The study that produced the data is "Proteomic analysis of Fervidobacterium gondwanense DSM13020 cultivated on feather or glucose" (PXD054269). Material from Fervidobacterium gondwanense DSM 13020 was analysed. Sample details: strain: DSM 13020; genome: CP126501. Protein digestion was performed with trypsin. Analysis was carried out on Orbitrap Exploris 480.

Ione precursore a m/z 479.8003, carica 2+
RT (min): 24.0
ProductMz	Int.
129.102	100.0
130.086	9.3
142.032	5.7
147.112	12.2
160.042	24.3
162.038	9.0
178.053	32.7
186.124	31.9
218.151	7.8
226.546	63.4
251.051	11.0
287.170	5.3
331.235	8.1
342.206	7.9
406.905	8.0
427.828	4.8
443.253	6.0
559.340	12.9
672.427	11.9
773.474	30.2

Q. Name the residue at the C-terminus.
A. K, lysine.

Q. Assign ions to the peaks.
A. 129.102 is y1-H2O, 130.086 is y1-NH3, 147.112 is y1, 186.124 is b2, 218.151 is y2, 287.170 is b3, 331.235 is y3, 443.253 is y4-NH3, 559.340 is y5, 672.427 is y6, 773.474 is y7

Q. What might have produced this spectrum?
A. {"GKTIVELAK": "confident, 99%"}

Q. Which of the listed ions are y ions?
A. y1, y2, y3, y5, y6 and y7.